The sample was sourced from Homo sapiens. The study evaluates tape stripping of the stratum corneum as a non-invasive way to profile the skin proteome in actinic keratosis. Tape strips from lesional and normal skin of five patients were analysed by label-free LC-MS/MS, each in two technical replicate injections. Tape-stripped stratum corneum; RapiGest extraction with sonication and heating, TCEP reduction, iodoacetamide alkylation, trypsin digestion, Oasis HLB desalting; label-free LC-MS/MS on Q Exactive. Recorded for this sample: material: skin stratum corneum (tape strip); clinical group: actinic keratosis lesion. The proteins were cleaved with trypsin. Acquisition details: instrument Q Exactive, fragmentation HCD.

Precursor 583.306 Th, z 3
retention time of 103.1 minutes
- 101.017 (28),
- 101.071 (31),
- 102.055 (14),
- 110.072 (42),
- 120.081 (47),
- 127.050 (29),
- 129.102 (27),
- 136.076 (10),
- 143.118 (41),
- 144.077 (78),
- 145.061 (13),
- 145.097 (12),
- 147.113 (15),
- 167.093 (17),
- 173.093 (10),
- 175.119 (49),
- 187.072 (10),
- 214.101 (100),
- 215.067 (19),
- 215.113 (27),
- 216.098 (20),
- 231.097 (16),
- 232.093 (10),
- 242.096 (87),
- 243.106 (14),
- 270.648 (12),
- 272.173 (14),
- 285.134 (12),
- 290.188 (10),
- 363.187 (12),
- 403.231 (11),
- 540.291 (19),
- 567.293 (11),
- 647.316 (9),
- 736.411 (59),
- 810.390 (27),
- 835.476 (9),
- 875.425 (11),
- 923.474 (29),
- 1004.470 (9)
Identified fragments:
m/z 175.119: y1+ +R
m/z 403.231: y3+ +LD
m/z 540.291: y4+ +H
m/z 270.648: y4++
m/z 736.411: y6+ +PV
m/z 835.476: y7+ +V
m/z 101.071: imm(Q)
m/z 110.072: imm(H)
m/z 120.081: imm(F)
Peptide call: DSQQFH(cam)LVPVHLDR (20%) / (cam)-DSQQFHLVPVHLDR (5%) / other (75%)
Too few site-determining ions to place the modification firmly.